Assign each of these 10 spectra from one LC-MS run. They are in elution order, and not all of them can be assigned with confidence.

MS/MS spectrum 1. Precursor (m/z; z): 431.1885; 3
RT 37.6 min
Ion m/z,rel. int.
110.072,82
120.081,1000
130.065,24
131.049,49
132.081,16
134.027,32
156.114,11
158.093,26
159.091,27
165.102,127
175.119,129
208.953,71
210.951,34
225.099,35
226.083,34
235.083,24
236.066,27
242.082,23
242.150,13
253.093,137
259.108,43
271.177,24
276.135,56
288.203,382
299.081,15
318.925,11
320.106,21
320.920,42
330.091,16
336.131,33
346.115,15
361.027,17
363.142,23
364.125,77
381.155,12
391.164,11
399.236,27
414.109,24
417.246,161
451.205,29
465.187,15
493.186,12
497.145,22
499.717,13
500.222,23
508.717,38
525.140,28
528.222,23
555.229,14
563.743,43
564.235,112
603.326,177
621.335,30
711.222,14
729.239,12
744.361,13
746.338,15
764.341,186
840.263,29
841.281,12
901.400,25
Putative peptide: FQDHC[Carbamidomethyl]WELR via the M+1 peak - moderate or FQ[Deamidated]DHC[Carbamidomethyl]WELR - very low
A deamidated peptide is hard to tell from a heavier isotope of the unmodified one.
Protein match: ADP-ribosylation factor-like protein 11 (ARL11, Q969Q4)
Measured neutral mass: 1290.544 Da (M+1 peak)
Explained peaks (best match):
110.072	imm(H)
120.081	imm(F)
158.093	y1-NH3
159.091	imm(W)
175.119	y1
225.099	int. DH-CO
253.093	int. DH
259.108	b2-NH3
271.177	y2-NH3
276.135	b2
288.203	y2
381.155	int. QDH
391.164	b3
399.236	y3-H2O
417.246	y3
493.186	b7-H2O++
500.222	a4
528.222	b4
563.743	y8-NH3++
603.326	y4

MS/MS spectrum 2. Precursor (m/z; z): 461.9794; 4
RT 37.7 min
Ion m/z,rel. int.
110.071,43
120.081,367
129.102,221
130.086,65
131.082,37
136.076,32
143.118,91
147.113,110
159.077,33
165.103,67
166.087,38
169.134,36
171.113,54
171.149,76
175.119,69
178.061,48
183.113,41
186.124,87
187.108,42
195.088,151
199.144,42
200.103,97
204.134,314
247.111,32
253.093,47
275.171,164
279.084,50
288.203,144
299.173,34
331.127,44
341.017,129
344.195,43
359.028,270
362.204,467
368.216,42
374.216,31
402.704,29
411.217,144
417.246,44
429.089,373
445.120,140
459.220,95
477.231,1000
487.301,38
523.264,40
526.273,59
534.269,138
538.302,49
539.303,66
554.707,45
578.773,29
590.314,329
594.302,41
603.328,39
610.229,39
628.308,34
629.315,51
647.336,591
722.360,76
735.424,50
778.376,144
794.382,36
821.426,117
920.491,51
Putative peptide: GHKAEAQVVM[Oxidation]MGLDSAGK - high
Intensity explained: 68%
Cleavages seen: 14 of 17
Protein match: ADP-ribosylation factor-like protein 11 (ARL11, Q969Q4)
Measured neutral mass: 1843.888 Da
Explained peaks:
110.071	imm(H)
129.102	y1-H2O
130.086	y1-NH3
131.082	int. SA-CO
143.118	int. GL-CO
147.113	y1
159.077	int. SA
171.113	int. GL
171.149	int. VV-CO
186.124	y2-H2O
187.108	y2-NH3
195.088	b2
199.144	int. VV
200.103	int. AQ
204.134	y2
247.111	int. VM[Oxidation]
275.171	y3
279.084	int. M[Oxidation]M
299.173	int. AQV
331.127	int. DSAG
344.195	y4-H2O
362.204	y4
402.704	b8-NH3++
411.217	b8++
459.220	y5-H2O
477.231	y5
523.264	b5
534.269	b10++
590.314	y6
594.302	b6
647.336	y7
722.360	b7
778.376	y8
821.426	b8
920.491	b9

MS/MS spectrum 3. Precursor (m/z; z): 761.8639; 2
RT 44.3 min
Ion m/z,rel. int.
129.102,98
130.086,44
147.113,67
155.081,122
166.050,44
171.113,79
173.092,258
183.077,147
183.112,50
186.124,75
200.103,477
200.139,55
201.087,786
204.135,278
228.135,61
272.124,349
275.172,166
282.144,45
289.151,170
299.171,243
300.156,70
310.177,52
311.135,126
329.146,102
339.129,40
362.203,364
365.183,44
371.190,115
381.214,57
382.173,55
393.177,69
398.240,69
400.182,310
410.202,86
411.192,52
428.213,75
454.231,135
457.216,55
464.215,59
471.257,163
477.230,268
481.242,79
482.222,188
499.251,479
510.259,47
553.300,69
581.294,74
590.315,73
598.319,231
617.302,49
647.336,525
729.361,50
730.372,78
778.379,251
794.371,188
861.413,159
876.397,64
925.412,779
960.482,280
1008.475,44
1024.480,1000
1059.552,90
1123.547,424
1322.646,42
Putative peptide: AEAQVVMM[Oxidation]GLDSAGK - high
Intensity explained: 85%
Cleavages seen: 13 of 14
Protein match: ADP-ribosylation factor-like protein 11 (ARL11, Q969Q4)
Measured neutral mass: 1521.713 Da
Explained peaks:
129.102	y1-H2O
130.086	y1-NH3
147.113	y1
171.113	int. GL
173.092	a2
183.077	b2-H2O
186.124	y2-H2O
200.103	int. AQ
200.139	int. QV-CO
201.087	b2
204.135	y2
228.135	int. QV
272.124	b3
275.172	y3
299.171	int. AQV
311.135	int. EAQ-H2O
329.146	int. EAQ
362.203	y4
382.173	b4-H2O
398.240	int. AQVV
400.182	b4
428.213	int. EAQV
471.257	a5
477.230	y5
481.242	b5-H2O
482.222	b5-NH3
499.251	b5
581.294	b6-NH3
590.315	y6
598.319	b6
617.302	y12-H2O++
647.336	y7
729.361	b7
730.372	y8-CH4SO
794.371	y8
861.413	y9-CH4SO
876.397	b8
925.412	y9
960.482	y10-CH4SO
1024.480	y10
1059.552	y11-CH4SO
1123.547	y11
1322.646	y13

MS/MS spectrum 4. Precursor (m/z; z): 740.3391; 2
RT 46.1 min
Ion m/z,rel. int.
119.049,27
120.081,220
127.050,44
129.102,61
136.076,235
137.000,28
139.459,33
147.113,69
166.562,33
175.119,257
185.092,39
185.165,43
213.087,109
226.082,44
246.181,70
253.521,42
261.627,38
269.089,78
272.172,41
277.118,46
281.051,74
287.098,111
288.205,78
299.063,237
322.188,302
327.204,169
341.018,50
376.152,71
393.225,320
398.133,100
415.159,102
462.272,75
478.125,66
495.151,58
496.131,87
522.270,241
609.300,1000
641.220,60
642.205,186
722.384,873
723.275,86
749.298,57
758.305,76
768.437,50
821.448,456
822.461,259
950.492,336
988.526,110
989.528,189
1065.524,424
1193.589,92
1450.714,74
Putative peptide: N[Deamidated]GNQDEVLSEAFR - high
Intensity explained: 65%
Cleavages seen: 10 of 12
Protein match: Sentrin-specific protease 1 (SENP1, Q9P0U3)
Measured neutral mass: 1478.664 Da
Explained peaks:
120.081	imm(F)
175.119	y1
269.089	b3-H2O
287.098	b3
322.188	y2
393.225	y3
398.133	b4-NH3
415.159	b4
522.270	y4
609.300	y5
641.220	b6-H2O
642.205	b6-NH3
722.384	y6
758.305	b7
821.448	y7
950.492	y8
1065.524	y9
1193.589	y10

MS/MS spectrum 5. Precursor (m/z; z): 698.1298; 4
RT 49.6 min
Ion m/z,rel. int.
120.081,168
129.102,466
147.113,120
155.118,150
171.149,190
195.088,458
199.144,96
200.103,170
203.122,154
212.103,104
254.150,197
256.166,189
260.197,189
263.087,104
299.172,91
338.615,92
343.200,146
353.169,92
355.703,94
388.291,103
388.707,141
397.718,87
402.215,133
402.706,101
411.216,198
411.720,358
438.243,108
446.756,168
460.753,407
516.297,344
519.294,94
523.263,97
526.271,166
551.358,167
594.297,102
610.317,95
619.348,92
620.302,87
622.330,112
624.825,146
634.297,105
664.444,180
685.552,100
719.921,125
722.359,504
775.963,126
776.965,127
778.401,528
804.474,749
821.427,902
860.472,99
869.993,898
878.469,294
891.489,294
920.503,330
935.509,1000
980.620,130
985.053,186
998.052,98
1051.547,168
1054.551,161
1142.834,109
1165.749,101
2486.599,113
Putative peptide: GHKAEAQVVMMGLDSAGKTTLLYKLK - very high
Intensity explained: 62%
Cleavages seen: 14 of 25
Protein match: ADP-ribosylation factor-like protein 11 (ARL11, Q969Q4)
Measured neutral mass: 2788.490 Da
Explained peaks:
129.102	y1-H2O
147.113	y1
171.149	int. VV-CO
195.088	b2
199.144	int. VV
200.103	int. AQ
260.197	y2
263.087	int. MM
299.172	int. AQV
353.169	b7-NH3++
388.291	y3
402.215	b8-H2O++
402.706	b8-NH3++
411.216	b8++
460.753	b9++
523.263	b5
526.271	b10++
551.358	y4
594.297	b6
620.302	b12++
664.444	y5
722.359	b7
775.963	y14++
804.474	y15++
821.427	b8
869.993	y16++
920.503	b9
935.509	y17++
985.053	y18++
1051.547	b10
1054.551	b21-H2O++

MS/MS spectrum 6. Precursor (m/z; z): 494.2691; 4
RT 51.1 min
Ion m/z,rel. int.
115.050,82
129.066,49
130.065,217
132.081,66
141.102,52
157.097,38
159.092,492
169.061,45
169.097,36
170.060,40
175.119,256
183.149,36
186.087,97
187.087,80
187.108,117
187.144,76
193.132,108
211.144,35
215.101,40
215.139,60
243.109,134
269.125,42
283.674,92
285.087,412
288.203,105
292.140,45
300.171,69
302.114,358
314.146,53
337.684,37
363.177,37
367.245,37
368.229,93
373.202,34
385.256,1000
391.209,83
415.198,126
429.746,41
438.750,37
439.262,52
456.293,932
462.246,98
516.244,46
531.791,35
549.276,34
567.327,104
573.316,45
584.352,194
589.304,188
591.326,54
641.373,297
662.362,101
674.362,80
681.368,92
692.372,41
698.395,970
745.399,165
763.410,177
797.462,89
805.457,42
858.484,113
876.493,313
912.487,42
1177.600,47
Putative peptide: APGHVSLTLWDVGGQAPLR - very high
Intensity explained: 86%
Cleavages seen: 16 of 18
Protein match: ADP-ribosylation factor-like protein 11 (ARL11, Q969Q4)
Measured neutral mass: 1973.047 Da
Explained peaks:
115.050	int. GG
141.102	a2
157.097	int. VG
159.092	imm(W)
169.097	b2
175.119	y1
183.149	int. PL-CO
186.087	int. GQ
187.108	int. VS
187.144	int. LT-CO
193.132	y3++
211.144	int. PL
215.101	int. DV
215.139	int. LT
243.109	int. GGQ
288.203	y2
292.140	int. PGH
300.171	int. LW
302.114	int. WD
314.146	int. GGQA
363.177	b4
367.245	y3-H2O
368.229	y3-NH3
373.202	b8-H2O++
385.256	y3
391.209	int. PGHV
415.198	int. LWD
429.746	b9-H2O++
438.750	b9++
439.262	y4-NH3
456.293	y4
462.246	b5
516.244	int. TLWD
531.791	b10++
549.276	b6
567.327	y5-NH3
584.352	y5
589.304	b11++
591.326	int. PGHVSL
641.373	y6
662.362	b7
681.368	y7-NH3
698.395	y7
745.399	b8-H2O
763.410	b8
797.462	y8
858.484	b9-H2O
876.493	b9
912.487	y9
1177.600	b11

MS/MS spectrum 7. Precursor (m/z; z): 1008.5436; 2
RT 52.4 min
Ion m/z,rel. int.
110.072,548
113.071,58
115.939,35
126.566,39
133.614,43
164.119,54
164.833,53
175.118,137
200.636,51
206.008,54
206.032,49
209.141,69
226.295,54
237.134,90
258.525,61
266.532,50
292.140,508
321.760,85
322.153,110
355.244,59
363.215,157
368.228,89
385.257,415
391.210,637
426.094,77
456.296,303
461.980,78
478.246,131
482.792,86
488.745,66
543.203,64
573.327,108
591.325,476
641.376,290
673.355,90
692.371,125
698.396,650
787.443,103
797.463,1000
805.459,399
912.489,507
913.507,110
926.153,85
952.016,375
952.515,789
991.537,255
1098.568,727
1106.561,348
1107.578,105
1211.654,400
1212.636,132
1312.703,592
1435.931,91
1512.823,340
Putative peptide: [Acetyl]-APGHVSLTLWDVGGQAPLR - high
Intensity explained: 72%
Cleavages seen: 12 of 18
Protein match: ADP-ribosylation factor-like protein 11 (ARL11, Q969Q4)
Measured neutral mass: 2015.073 Da
Explained peaks:
110.072	imm(H)
175.118	y1
209.141	int. HV-CO
237.134	int. HV
292.140	int. PGH
368.228	y3-NH3
385.257	y3
391.210	int. PGHV
456.296	y4
591.325	int. PGHVSL
641.376	y6
698.396	y7
797.463	y8
912.489	y9
952.016	y18++
952.515	y18++ isotope
1098.568	y10
1211.654	y11
1312.703	y12
1512.823	y14

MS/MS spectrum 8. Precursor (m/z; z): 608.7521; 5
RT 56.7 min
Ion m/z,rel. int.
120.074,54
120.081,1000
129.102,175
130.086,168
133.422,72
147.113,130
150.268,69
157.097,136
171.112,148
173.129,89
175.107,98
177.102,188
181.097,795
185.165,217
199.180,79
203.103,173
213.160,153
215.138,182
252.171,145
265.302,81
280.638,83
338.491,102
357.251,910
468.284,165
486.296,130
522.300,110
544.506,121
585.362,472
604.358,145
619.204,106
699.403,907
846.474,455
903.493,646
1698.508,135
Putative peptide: TTLLYKLKGHQLVETLPTVGFNVEPLK via the M+1 peak - high
Intensity explained: 71%
Cleavages seen: 8 of 26
Protein match: ADP-ribosylation factor-like protein 11 (ARL11, Q969Q4)
Measured neutral mass: 3038.724 Da (M+1 peak)
Explained peaks:
120.081	imm(F)
129.102	y1-H2O
130.086	y1-NH3
147.113	y1
157.097	int. VG
175.107	a2
185.165	int. LV-CO
203.103	b2
213.160	int. LV
215.138	int. TL
357.251	y3
468.284	y4-H2O
486.296	y4
585.362	y5
699.403	y6
846.474	y7
903.493	y8

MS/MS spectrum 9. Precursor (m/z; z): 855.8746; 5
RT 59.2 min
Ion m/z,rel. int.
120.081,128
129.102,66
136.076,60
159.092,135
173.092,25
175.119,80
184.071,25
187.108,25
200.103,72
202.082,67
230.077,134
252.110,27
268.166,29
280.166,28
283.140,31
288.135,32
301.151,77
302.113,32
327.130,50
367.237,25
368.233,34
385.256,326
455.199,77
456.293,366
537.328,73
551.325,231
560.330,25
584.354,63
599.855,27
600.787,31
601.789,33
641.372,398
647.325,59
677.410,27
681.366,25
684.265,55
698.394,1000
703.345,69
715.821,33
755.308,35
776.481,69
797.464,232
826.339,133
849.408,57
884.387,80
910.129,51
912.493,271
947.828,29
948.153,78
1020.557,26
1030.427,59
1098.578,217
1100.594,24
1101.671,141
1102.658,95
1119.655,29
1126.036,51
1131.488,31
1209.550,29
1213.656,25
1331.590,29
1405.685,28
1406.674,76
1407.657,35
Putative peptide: LKGHQLVETLPTVGFNVEPLKAPGHVSLTLWDVGGQAPLR via the M+1 peak - high
Intensity explained: 63%
Cleavages seen: 12 of 39
Protein match: ADP-ribosylation factor-like protein 11 (ARL11, Q969Q4)
Measured neutral mass: 4274.337 Da (M+1 peak)
Explained peaks:
120.081	imm(F)
159.092	imm(W)
175.119	y1
187.108	int. VS
200.103	int. QA
302.113	int. WD
368.233	y3-NH3
385.256	y3
456.293	y4
551.325	b10-H2O++
560.330	b10++
584.354	y5
599.855	b11-H2O++
641.372	y6
677.410	b6
681.366	y7-NH3
698.394	y7
776.481	b7
797.464	y8
912.493	y9
1098.578	y10
1119.655	b10

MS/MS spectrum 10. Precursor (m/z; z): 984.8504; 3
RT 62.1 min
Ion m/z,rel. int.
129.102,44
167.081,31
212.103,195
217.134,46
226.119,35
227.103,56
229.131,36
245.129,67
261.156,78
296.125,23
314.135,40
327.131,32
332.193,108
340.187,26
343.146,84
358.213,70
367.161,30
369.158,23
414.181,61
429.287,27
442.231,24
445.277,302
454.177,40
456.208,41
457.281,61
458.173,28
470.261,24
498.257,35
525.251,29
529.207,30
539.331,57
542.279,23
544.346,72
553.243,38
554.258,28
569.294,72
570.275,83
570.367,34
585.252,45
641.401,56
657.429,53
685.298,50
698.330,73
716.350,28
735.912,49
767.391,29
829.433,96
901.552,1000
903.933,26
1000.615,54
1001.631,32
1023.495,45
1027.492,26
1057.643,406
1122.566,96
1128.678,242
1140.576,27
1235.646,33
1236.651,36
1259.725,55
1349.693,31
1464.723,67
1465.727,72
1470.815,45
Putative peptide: LPESAAELTEVLNDPNMAGVPFLVLANK - very high
Intensity explained: 85%
Cleavages seen: 16 of 27
Protein match: ADP-ribosylation factor-like protein 11 (ARL11, Q969Q4)
Measured neutral mass: 2951.529 Da
Explained peaks:
129.102	y1-H2O
212.103	int. PN
217.134	int. PF-CO
227.103	int. PE
245.129	int. PF
261.156	y2
296.125	int. PES-H2O
314.135	int. PES
327.131	int. NDP
332.193	y3
340.187	b3
343.146	int. PNM
358.213	int. PFL
414.181	int. PNMA
442.231	int. VLND
445.277	y4
456.208	int. PESAA
457.281	int. VPFL
458.173	int. DPNM
470.261	a5
498.257	b5
544.346	y5
569.294	b6
570.275	int. PNMAGV
570.367	int. PFLVL
585.252	int. PESAAE
641.401	int. PFLVLA
657.429	y6
698.330	b7
735.912	y14++
901.552	y8
1000.615	y9
1023.495	b10-H2O
1057.643	y10
1122.566	b11-H2O
1128.678	y11
1140.576	b11
1235.646	b12-H2O
1236.651	b12-H2O isotope
1259.725	y12
1349.693	b13-H2O
1464.723	b14-H2O
1465.727	b14-H2O isotope
1470.815	y14

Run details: Organism of origin: Homo sapiens. Protein cleavage by trypsin. Method used for fragmentation: HCD.